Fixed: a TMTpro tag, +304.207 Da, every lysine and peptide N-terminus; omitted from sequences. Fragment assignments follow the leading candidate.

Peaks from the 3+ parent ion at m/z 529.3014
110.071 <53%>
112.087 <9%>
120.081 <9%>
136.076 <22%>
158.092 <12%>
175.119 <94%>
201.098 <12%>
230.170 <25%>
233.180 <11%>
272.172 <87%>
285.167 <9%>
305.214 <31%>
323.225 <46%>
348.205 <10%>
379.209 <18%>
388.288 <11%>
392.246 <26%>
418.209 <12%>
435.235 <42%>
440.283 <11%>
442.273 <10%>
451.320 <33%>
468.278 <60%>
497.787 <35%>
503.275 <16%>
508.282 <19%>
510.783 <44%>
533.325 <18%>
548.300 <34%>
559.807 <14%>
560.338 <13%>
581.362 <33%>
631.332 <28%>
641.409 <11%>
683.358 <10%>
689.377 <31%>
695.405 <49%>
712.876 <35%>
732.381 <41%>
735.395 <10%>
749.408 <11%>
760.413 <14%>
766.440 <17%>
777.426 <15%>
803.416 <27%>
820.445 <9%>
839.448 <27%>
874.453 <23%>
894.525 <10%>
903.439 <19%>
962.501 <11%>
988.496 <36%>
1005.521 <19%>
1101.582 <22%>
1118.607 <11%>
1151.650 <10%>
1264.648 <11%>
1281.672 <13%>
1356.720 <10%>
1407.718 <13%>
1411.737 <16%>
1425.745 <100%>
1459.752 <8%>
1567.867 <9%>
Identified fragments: 175.119 is y1, 468.278 is b1, 695.405 is b3, 435.235 is y3, 732.381 is y6-NH3, 988.496 is y9-NH3, 581.362 is b2, 305.214 is tag ion, 631.332 is y5-NH3, 803.416 is y7-NH3, 874.453 is y8-NH3, 136.076 is imm. Y, 1101.582 is y10-NH3, 1005.521 is y9, 766.440 is b4, 559.807 is y10++, 418.209 is y3-NH3, 158.092 is y1-NH3, 749.408 is y6, 1118.607 is y10, 440.283 is a1, 1151.650 is b8, 820.445 is y7, 112.087 is imm. R-NH3
Match: YLNAATGRPYR (prob. 0.90)
Elemental formula: C65[13C]7H113N19[15N]2O19 | Calculated mass: 1584.8697 Da | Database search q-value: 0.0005 | From protein: Protein FMC1 homolog (Fmc1, Q9CR13) | Protein positions: 20-30 | Protein's organism: Mus musculus

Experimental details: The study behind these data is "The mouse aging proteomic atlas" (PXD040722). The material is from Mus musculus. Sample conditions: strain: C57BL/6J; genotype: wild type; mixed in run: ages 6, 15, 24 and 30 months. Proteolysis: trypsin. Tandem mass spectra were obtained on Orbitrap Fusion Lumos.